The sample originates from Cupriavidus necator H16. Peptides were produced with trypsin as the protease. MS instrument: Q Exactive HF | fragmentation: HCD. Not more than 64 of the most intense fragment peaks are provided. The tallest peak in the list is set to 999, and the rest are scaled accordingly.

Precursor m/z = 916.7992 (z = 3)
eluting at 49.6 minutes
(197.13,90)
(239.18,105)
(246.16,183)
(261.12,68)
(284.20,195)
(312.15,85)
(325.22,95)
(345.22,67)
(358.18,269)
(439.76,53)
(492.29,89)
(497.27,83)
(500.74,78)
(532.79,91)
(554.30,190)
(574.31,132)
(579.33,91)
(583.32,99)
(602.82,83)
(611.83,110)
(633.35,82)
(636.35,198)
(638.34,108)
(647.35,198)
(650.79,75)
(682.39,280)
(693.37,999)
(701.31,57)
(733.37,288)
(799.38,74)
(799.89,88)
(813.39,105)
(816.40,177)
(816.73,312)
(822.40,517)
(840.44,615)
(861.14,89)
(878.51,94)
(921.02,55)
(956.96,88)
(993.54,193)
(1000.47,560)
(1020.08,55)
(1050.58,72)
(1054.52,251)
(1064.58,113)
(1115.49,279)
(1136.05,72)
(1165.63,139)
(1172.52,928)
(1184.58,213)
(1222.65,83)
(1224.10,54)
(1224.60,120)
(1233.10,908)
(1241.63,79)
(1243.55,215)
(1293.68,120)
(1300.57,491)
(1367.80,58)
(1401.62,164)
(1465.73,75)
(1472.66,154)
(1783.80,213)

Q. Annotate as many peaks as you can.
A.
y2	246.16
y3	345.22
y4	492.29
y5	579.33
y6	636.35
y7	693.37
y8	840.44
y9	1000.47
y9 2+	500.74
y10	1115.49
y11	1172.52
y12	1243.55
y13	1300.57
y13 2+	650.79
y14	1401.62
y14 2+	701.31
y15	1472.66
y18	1783.80
y21 2+	1054.52
y22 2+	1136.05
y23 2+	1184.58
y24 2+	1233.10
y24 3+	822.40
b3	284.20
y24-H2O 2+	1224.10
y24-NH3 2+	1224.60
internal-VP	197.13
internal-PY	261.12
internal-PVD	312.15
internal-PVK	325.22
internal-PPY	358.18
internal-PPYPV	554.30
internal-PPYPVK	682.39

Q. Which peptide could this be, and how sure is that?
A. ALVPPYPVKPVDATGAGDC(cam)FGGSFVAR, very high